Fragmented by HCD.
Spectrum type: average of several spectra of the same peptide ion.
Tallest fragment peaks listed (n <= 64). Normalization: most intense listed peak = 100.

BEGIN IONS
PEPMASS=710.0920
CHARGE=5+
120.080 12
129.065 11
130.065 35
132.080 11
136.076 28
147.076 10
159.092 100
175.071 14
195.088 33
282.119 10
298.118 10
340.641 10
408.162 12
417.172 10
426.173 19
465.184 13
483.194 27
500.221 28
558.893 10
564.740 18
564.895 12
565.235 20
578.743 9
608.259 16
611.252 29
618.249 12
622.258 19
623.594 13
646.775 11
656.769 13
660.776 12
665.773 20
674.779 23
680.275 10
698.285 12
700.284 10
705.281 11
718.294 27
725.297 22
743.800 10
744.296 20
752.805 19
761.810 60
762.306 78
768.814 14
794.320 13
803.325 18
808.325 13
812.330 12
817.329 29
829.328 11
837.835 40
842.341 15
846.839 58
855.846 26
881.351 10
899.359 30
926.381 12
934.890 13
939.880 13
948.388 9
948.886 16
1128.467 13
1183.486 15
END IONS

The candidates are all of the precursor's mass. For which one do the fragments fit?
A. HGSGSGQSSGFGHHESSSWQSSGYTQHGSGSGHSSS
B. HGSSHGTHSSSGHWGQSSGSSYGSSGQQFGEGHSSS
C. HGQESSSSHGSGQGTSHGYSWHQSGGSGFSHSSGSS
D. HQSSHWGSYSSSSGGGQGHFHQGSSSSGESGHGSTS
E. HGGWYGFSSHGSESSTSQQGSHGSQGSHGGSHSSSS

The answer is A.

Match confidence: firm, 99%
Ions assigned:
imm(F) 120.080
imm(Y) 136.076
imm(W) 159.092
y2-H2O 175.071
b2 195.088
b3 282.119
b8-H2O 2+ 340.641
b5-H2O 408.162
y4 417.172
b5 426.173
b6-H2O 465.184
b6 483.194
y12 2+ 564.740
y12 2+ iso1 565.235
b7 611.252
y7 618.249
b14 2+ 660.776
y14-H2O 2+ 665.773
y14 2+ 674.779
b8-H2O 680.275
b8 698.285
y8 705.281
y15 2+ 718.294
b15 2+ 725.297
y9-H2O 744.296
y16-H2O 2+ 752.805
y16 2+ 761.810
y9 762.306
b16 2+ 768.814
b17-H2O 2+ 803.325
b17 2+ 812.330
y17-NH3 2+ 817.329
b10 842.341
b18-H2O 2+ 846.839
b18 2+ 855.846
y10-H2O 881.351
y10 899.359
b19-H2O 2+ 939.880
b19 2+ 948.886
y12 1128.467
b13 1183.486